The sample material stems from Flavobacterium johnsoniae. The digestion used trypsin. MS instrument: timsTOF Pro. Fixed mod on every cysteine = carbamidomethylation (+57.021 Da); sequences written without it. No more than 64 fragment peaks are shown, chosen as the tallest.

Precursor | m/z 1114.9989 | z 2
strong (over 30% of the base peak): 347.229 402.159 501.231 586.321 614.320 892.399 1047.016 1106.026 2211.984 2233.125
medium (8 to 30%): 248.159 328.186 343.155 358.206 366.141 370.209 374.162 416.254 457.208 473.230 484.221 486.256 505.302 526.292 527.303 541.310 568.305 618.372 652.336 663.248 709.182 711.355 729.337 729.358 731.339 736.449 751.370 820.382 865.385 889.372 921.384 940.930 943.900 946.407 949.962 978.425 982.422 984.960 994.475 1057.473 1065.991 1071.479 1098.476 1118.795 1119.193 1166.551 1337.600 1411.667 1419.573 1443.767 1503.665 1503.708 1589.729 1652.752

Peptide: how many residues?
Residues: 22.

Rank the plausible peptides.
N[Deamidated]GASAVIDYGNGDCDTLASVTK 0.95

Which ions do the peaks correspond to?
{"248.159": "y2", "347.229": "y3", "505.302": "y5", "618.372": "y6", "994.475": "y9", "1166.551": "y11", "1337.600": "y13", "949.962": "y18(2+)", "1057.473": "y21(2+)", "402.159": "b5", "501.231": "b6", "614.320": "b7", "729.337": "b8", "892.399": "b9", "416.254": "y4-18", "940.930": "y18-18(2+)", "984.960": "y19-17(2+)", "586.321": "a7", "328.186": "int(VID)"}